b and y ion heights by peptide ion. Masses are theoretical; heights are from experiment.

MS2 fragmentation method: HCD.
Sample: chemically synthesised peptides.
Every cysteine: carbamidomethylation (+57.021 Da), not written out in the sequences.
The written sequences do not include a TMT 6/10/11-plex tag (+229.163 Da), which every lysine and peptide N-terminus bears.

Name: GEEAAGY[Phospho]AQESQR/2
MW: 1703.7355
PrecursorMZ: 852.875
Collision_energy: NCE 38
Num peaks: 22
175.119 100 y1
287.192 35 b1
303.178 17 y2
390.210 84 y3
416.234 66 b2
519.252 23 y4
545.277 93 b3
616.314 66 b4
647.311 11 y5
687.351 54 b5
718.348 14 y6
744.373 54 b6
961.378 4 y7
987.402 36 b7
1018.399 24 y8
1058.439 20 b8
1089.436 20 y9
1160.473 25 y10
1186.498 12 b9
1289.516 8 y11
1315.541 16 b10
1530.631 17 b12

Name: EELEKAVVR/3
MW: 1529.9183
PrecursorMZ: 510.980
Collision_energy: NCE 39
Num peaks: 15
175.119 100 y1
274.187 6 y2
359.213 11 b1
373.256 3 y3
401.279 11 y5 2+
444.293 4 y4
488.255 13 b2
522.342 12 y7 2+
544.324 29 b5 2+
579.842 41 b6 2+
586.864 8 y8 2+
601.339 5 b3
629.376 28 b7 2+
678.911 16 b8 2+
730.382 5 b4

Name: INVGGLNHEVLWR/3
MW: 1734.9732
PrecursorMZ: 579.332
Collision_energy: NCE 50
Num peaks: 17
175.119 51 y1
343.254 44 b1
361.198 14 y2
420.230 1 y6 2+
457.297 100 b2
474.282 13 y3
517.801 1 b8 2+
556.366 20 b3
573.351 23 y4
613.387 37 b4
670.409 51 b5
702.393 17 y5
783.493 10 b6
839.452 4 y6
897.536 12 b7
953.495 2 y7
1180.622 1 y10

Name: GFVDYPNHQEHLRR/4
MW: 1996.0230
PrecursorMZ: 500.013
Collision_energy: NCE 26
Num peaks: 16
175.119 4 y1
291.185 4 y4 2+
363.860 2 y8 3+
396.211 44 y9 3+
419.736 4 y6 2+
434.260 12 b2
450.566 92 y10 3+
488.265 12 y7 2+
488.908 2 y11 3+
533.328 8 b3
545.287 21 y8 2+
593.813 85 y9 2+
648.355 100 b4
675.345 10 y10 2+
732.858 10 y11 2+
811.419 17 b5

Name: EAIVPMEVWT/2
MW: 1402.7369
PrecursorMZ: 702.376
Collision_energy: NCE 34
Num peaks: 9
306.145 16 y2
359.213 3 b1
430.250 6 b2
543.334 28 b3
642.402 100 b4
739.455 2 b5
870.496 9 b6
999.538 40 b7
1098.607 22 b8

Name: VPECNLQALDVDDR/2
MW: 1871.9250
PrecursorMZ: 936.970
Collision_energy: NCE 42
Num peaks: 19
175.119 67 y1
290.146 100 y2
329.239 46 b1
405.173 7 y3
426.291 1 b2
504.241 32 y4
555.334 7 b3
619.268 5 y5
715.365 4 b4
732.352 3 y6
803.389 6 y7
829.408 10 b5
931.448 1 y8
942.492 3 b6
1044.532 2 y9
1070.550 2 b7
1158.575 1 y10
1318.606 2 y11
1544.701 3 y13

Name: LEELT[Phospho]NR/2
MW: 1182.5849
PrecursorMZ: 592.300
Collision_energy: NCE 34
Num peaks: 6
175.119 89 y1
289.162 100 y2
343.254 42 b1
472.297 59 b2
601.339 100 b3
714.424 29 b4

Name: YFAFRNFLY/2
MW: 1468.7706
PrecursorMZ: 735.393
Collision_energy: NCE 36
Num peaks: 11
182.081 21 y1
393.234 62 b1
457.758 51 b5 2+
514.779 31 b6 2+
540.302 53 b2
588.314 44 b7 2+
611.339 100 b3
644.856 36 b8 2+
758.407 56 b4
930.483 20 y7
1077.552 81 y8

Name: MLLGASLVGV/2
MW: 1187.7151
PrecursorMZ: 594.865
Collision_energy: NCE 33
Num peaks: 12
118.086 5 y1
175.108 20 y2
274.176 14 y3
361.211 4 b1
474.292 9 y5
587.379 24 b3
644.400 18 b4
715.435 32 y8
802.469 100 b6
915.553 67 b7
1014.622 10 b8
1071.643 5 b9